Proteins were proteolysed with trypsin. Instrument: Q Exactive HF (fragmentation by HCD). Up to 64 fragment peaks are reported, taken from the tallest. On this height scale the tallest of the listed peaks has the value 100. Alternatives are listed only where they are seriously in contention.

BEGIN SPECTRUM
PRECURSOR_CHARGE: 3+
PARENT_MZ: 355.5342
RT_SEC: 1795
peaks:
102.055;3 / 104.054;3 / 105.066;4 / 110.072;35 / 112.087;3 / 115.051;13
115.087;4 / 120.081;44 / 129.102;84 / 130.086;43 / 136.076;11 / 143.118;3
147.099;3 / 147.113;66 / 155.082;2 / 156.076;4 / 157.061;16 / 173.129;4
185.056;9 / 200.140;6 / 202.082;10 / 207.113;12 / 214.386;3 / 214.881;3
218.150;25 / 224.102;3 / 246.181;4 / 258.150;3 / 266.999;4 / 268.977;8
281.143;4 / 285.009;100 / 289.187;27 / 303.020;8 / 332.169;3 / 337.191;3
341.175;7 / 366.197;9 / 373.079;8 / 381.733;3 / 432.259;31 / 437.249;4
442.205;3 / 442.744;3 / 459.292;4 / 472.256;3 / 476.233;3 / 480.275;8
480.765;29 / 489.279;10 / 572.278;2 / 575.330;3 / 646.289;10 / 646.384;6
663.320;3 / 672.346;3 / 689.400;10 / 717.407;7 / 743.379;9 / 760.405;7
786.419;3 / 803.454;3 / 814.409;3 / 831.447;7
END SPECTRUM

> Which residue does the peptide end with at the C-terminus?
Lysine (K).

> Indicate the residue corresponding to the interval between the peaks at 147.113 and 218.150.
For a gap of 71.037, the match is alanine (A), with residue mass 71.037.

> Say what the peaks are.
147.113 -> y1 +K, 218.150 -> y2 +A, 289.187 -> y3 +A, 459.292 -> y5 +GI, 381.733 -> y7²⁺ +RF, 432.259 -> y8²⁺ +T, 489.279 -> y9²⁺ +N, 202.082 -> b2 +SN, 663.320 -> b6, 129.102 -> y1-H2O, 130.086 -> y1-NH3, 200.140 -> y2-H2O, 480.275 -> y9-H2O²⁺, 480.765 -> y9-NH3²⁺, 185.056 -> b2-NH3, 442.205 -> b4-NH3, 646.289 -> b6-NH3, 112.087 -> Imm-R-NH3, 120.081 -> Imm-F

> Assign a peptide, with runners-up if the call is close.
  SNTRFGIAAK | 0.99